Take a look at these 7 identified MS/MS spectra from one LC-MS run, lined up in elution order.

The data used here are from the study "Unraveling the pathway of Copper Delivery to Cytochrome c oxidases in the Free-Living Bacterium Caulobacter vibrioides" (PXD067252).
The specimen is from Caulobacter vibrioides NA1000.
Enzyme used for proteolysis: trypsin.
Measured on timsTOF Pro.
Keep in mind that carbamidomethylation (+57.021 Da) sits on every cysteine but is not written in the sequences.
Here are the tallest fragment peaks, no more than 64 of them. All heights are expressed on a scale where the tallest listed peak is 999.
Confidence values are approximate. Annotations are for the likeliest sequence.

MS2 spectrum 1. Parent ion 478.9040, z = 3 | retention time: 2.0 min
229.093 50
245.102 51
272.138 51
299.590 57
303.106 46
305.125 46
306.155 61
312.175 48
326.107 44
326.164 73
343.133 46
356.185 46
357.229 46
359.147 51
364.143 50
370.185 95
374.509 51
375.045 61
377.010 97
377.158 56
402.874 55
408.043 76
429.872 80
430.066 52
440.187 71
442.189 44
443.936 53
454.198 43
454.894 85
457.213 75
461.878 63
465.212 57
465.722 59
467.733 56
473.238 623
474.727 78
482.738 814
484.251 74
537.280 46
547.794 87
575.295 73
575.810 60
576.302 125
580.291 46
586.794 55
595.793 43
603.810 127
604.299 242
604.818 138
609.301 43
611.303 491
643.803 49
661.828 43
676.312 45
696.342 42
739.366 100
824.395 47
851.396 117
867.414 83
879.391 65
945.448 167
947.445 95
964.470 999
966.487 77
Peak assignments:
- b3, 229.093
- y2-NH3, 272.138
- y5(2+), 306.155
- b5-NH3, 326.107
- b5, 343.133
- y6(2+), 370.185
- y11(3+), 402.874
- b6-NH3, 454.198
- y4-NH3, 457.213
- y8(2+), 482.738
- y10(2+), 575.295
- y11(2+), 603.810
- y5, 611.303
- PQQHNA internal, 676.312
- b8, 696.342
- y6, 739.366
- b9, 824.395
- y7, 867.414
- y8-NH3, 947.445
- y8, 964.470
Leading candidate: GGNGGKPQQHNANR (prob. 0.99)

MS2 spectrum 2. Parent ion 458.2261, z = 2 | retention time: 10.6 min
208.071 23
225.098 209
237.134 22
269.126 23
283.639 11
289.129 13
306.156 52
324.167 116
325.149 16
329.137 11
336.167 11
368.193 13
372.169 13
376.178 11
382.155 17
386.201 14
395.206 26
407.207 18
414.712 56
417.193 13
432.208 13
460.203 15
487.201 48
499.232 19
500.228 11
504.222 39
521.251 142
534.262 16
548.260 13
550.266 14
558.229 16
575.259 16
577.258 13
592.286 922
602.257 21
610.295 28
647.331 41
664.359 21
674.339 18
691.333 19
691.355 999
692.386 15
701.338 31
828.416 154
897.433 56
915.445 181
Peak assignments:
- b2, 225.098
- HV internal, 237.134
- b3, 324.167
- VANT internal, 386.201
- b4, 395.206
- y3, 407.207
- y7(2+), 414.712
- y4-NH3, 504.222
- y4, 521.251
- y5-NH3, 575.259
- y5, 592.286
- b6, 610.295
- y6, 691.355
- y7, 828.416
- precursor, 915.445
Leading candidate: SHVANTMR (prob. 0.99)

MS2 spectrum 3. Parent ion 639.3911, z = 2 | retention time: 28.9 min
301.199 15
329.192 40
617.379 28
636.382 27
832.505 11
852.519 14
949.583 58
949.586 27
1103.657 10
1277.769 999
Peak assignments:
- a3, 301.199
- b3, 329.192
- b6, 636.382
- b8, 832.505
- y9, 949.583
- b11, 1103.657
- precursor, 1277.769
Leading candidate: TARPPLPVVATR (prob. 0.90)

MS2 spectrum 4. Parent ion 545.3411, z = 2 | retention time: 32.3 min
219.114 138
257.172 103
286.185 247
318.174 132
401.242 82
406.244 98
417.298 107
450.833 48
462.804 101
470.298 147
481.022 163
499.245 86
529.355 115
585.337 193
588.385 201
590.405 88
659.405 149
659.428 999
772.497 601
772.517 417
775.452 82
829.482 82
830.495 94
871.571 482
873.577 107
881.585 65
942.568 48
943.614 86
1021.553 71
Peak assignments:
- b2, 219.114
- y2-NH3, 286.185
- y9-H2O(2+), 462.804
- b6-H2O, 585.337
- y5, 588.385
- y6, 659.428
- y7, 772.497
- y8, 871.571
Leading candidate: FAVIATALKR (prob. 0.90)

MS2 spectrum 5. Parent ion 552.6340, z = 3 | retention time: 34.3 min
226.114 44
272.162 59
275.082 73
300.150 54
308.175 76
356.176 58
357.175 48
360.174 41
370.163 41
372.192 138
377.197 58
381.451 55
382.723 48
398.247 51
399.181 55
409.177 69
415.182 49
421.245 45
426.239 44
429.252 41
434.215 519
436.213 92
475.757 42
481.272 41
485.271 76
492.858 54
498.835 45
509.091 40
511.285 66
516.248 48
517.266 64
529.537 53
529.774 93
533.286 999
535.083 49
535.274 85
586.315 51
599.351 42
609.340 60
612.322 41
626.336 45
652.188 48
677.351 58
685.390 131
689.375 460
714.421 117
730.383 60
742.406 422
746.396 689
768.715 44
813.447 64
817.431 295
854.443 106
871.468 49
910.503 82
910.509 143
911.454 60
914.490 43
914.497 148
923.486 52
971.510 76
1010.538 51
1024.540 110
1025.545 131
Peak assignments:
- y3-NH3, 360.174
- b4, 372.192
- y3, 377.197
- y4, 434.215
- b11-NH3(2+), 475.757
- b5, 485.271
- y12(2+), 529.774
- y5, 533.286
- y13(2+), 586.315
- b7, 685.390
- y7, 689.375
- b8, 742.406
- y8, 746.396
- y9, 817.431
- b10, 910.503
- y10, 914.490
- y11, 971.510
- b12, 1024.540
- b12 iso1, 1025.545
Leading candidate: GKDAILSGPAGGVVGMAR (prob. 0.99)

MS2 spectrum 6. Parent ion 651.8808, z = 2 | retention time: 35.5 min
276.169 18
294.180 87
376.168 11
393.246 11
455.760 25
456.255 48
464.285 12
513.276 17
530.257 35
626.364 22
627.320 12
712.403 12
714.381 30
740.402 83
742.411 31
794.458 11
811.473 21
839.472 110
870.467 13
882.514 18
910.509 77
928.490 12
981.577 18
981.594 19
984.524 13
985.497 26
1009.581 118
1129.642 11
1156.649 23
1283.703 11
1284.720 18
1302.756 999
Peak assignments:
- y2-H2O, 276.169
- y2, 294.180
- y3, 393.246
- b9(2+), 455.760
- b4, 456.255
- y4, 464.285
- b5, 513.276
- b6, 626.364
- b7, 740.402
- a8, 811.473
- b8, 839.472
- a9, 882.514
- b9, 910.509
- a10, 981.577
- b10, 1009.581
- b11, 1156.649
- precursor, 1302.756
Leading candidate: LRADGLNVAVFK (prob. 0.99)

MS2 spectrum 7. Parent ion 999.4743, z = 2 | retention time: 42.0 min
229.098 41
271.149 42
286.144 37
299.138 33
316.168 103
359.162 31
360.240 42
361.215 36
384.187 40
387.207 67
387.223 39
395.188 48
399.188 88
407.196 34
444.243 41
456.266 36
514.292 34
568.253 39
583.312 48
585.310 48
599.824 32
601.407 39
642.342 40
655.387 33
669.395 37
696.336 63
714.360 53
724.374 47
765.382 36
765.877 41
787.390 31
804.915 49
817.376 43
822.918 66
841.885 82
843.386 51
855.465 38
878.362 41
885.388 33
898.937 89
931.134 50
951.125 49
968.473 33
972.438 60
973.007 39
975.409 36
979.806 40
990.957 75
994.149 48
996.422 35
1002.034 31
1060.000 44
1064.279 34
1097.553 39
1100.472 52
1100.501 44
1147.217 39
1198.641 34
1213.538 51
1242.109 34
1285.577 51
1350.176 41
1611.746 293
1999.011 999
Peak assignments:
- b3, 316.168
- b4, 387.207
- APTE internal, 399.188
- y3, 407.196
- b6, 585.310
- b7-H2O, 696.336
- b7, 714.360
- y15(2+), 841.885
- precursor-NH3(2+), 990.957
- b11, 1097.553
- y9, 1100.472
- y10, 1213.538
- y14, 1611.746
Leading candidate: AMLAPTEALQAAM(ox)FEEMK (prob. 0.85)